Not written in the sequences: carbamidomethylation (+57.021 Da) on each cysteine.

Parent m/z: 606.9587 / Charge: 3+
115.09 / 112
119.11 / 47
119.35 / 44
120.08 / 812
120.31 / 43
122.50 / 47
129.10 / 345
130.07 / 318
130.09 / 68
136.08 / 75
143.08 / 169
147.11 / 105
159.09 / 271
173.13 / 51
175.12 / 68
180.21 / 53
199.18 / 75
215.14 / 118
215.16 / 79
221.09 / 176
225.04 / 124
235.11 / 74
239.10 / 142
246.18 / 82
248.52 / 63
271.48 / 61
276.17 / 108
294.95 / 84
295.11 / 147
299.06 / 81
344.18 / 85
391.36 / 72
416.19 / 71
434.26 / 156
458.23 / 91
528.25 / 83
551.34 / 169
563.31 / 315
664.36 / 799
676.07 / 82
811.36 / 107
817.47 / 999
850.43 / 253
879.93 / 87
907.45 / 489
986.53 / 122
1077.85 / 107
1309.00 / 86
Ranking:
1. FSKEN(deam)GFTGWTETSVK, 0.99
Modified residues: deamidation on N5 | Calculated mass: 1817.8472 Da | Precursor mass error: +3.9 ppm | From protein: Ras-related protein Rab-7L1 (RAB29, O14966) | Residues: 142-157 | Species: Homo sapiens | Measured neutral mass: 1817.854 Da
Ion assignments: 120.08 (immonium F) | 664.36 (y6) | 907.45 (y8) | 129.10 (y1-H2O) | 563.31 (y5) | 159.09 (immonium W) | 850.43 (y7) | 434.26 (y4) | 811.36 (b7) | 147.11 (y1) | 246.18 (y2) | 235.11 (b2) | 130.09 (y1-NH3)

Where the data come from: The biological source of the sample is Homo sapiens. The peptides come from proteins digested with trypsin. Method used for fragmentation: HCD.